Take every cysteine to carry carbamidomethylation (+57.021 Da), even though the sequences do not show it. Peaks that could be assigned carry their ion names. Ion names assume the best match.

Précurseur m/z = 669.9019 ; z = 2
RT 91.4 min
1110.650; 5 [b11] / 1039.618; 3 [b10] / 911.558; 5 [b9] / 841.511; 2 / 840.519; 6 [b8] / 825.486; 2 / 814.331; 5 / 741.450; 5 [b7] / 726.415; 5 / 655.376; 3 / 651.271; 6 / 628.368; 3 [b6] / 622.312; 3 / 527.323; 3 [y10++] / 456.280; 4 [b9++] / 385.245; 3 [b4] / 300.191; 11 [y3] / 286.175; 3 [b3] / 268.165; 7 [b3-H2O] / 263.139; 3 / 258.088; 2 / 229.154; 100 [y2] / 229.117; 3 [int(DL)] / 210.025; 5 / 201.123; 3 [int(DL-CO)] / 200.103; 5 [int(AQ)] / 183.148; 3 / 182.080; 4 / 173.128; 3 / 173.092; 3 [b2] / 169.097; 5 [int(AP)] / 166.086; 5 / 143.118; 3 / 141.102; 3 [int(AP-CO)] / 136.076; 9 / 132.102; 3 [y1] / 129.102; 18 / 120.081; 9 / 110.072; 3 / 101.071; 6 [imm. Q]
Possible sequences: {"ATIVKDLVAQAPL": "99%"}
Modifications: none
Formula: C61H107N15O18
Precursor error: -1.9 ppm
Share of listed intensity explained: 66%
Bonds covered: 10 of 12
Observed mass: 1337.789 Da

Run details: The sample material stems from Homo sapiens. Conditions of this sample: material: prefrontal cortex, sarkosyl-insoluble filament extract; clinical group: FTLD-TDP type C; extract: sarkosyl-insoluble, chymotrypsin digest; fraction: 1. The peptides result from digestion with chymotrypsin. Instrument and fragmentation method: Q Exactive Plus, HCD.